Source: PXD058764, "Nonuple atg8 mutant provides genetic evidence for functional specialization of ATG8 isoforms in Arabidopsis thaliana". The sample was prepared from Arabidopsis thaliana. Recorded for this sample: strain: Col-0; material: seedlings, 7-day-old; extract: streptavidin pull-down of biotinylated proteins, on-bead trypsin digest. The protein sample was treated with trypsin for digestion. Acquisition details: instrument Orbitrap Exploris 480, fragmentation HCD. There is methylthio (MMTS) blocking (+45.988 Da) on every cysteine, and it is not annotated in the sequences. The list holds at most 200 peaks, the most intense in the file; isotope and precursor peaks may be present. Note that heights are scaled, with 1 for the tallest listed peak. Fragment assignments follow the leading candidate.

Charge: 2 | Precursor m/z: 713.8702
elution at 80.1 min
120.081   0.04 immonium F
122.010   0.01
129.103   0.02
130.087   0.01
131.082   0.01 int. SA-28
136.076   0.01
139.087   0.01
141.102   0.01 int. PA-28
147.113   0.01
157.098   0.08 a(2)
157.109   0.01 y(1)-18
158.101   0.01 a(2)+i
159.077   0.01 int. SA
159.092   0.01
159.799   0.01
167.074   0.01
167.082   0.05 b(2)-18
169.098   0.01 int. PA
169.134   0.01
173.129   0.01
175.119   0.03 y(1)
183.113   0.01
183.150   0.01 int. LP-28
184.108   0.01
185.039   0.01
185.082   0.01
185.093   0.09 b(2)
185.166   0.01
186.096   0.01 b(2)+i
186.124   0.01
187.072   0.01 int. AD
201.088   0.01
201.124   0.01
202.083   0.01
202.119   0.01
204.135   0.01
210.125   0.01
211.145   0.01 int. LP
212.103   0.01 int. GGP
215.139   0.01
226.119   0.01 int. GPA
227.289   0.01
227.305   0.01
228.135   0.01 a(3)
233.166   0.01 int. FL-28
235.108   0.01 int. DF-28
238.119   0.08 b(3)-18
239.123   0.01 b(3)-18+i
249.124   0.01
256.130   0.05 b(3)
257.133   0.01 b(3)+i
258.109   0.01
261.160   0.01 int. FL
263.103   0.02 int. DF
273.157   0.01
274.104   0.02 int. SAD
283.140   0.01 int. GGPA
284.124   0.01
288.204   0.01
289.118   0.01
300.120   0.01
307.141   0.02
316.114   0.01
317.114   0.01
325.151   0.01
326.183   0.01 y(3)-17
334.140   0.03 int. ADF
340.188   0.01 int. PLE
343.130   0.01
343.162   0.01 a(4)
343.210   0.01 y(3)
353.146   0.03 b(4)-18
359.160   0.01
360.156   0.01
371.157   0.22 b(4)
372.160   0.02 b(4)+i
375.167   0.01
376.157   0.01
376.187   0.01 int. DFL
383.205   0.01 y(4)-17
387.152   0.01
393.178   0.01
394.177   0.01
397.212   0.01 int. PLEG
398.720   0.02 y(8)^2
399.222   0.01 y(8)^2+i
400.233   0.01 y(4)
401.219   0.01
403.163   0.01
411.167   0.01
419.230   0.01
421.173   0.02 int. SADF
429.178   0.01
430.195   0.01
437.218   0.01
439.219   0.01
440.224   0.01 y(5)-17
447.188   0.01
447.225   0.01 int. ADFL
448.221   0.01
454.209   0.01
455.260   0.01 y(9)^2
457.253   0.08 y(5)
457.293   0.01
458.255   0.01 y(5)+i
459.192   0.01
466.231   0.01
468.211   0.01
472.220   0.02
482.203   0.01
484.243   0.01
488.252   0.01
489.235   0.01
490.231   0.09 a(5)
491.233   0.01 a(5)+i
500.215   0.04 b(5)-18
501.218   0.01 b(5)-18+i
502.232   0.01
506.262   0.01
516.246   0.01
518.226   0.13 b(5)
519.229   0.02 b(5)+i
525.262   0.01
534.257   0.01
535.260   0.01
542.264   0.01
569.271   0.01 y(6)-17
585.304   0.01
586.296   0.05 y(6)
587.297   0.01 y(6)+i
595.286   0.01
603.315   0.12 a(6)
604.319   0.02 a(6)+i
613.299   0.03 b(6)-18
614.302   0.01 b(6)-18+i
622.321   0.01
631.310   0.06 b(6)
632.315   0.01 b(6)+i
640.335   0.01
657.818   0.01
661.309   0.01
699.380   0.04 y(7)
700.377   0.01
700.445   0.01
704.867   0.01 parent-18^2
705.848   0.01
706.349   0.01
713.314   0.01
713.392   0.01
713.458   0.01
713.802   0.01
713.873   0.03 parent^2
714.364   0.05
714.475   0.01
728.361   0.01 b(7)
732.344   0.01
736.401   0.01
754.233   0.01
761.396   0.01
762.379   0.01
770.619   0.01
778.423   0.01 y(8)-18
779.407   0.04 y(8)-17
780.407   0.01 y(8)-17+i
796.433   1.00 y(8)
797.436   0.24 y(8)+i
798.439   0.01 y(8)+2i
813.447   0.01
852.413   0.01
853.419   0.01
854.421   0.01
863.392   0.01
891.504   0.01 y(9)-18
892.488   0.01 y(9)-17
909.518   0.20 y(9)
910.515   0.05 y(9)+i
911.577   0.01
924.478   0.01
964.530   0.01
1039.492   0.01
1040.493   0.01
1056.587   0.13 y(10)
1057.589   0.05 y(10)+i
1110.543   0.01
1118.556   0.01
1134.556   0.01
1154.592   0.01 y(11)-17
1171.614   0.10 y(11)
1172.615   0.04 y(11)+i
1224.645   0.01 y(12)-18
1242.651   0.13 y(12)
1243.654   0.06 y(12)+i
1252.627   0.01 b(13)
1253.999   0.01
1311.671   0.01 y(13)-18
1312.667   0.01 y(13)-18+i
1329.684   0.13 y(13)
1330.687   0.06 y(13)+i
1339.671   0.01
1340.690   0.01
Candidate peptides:
#1 PSADFLPLEGGPAR (99%)
Formula: C64H99N17O20; Precursor error: +0.4 ppm; Bond coverage: 12 of 13; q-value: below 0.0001; Protein match: AT5g04600/T32M21_200 (T32M21_200, Q9LZ65); Protein positions: 33-46; Protein's organism: Arabidopsis thaliana; Neutral mass: 1425.726 Da